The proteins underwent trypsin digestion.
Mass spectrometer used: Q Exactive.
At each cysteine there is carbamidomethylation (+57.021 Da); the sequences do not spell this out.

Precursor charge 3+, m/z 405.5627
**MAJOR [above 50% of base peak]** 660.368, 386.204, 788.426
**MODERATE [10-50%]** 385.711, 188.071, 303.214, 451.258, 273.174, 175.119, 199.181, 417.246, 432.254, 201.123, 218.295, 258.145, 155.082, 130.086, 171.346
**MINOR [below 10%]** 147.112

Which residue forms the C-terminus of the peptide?
That is lysine (K).

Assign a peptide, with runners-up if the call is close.
EALIQDLERK
Posterior probability: 99%
Not ruled out: none in contention

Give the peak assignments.
147.112 y1 +K
303.214 y2 +R
432.254 y3 +E
273.174 y4^2 +L
660.368 y5 +D
788.426 y6 +Q
451.258 y7^2 +I
130.086 y1-NH3
385.711 y6-H2O^2
386.204 y6-NH3^2

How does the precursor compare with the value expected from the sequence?
The error is -0.3 ppm, given a calculated m/z of 405.5628.

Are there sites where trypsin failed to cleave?
The missed-cleavage count is 1, with no cut after R9.